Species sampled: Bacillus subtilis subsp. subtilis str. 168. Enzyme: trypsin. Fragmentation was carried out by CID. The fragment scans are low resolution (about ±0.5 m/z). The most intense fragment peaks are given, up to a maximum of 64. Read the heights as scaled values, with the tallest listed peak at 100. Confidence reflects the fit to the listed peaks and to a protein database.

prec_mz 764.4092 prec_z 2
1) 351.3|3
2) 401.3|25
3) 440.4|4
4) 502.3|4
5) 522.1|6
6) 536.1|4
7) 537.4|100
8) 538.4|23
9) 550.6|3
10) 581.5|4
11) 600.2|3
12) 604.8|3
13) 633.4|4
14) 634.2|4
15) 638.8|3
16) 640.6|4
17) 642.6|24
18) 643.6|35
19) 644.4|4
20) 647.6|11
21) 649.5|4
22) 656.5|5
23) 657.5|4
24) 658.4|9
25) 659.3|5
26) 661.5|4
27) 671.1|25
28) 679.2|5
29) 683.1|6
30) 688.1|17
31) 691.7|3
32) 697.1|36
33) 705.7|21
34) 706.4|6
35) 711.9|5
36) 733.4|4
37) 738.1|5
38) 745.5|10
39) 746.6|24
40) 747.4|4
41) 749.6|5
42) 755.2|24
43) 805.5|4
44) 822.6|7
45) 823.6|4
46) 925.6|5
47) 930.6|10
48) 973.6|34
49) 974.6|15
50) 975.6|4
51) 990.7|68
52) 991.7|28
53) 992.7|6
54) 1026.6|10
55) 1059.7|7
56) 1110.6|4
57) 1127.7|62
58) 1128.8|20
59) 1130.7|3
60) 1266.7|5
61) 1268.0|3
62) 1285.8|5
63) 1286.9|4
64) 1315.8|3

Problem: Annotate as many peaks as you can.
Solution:
401.3 y4
502.3 y5 +T
930.6 y9
1059.7 y10 +E
1130.7 y11 +A
1315.8 y13 +AN
658.4 y13^2
925.6 b9
1026.6 b10 +T
1127.7 b11 +T
1110.6 b11-NH3
647.6 b13-H2O^2
697.1 b14-H2O^2
1128.8 b11+i

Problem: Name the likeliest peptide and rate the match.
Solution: VIANAEGNRTTPSVV
How sure: 0.99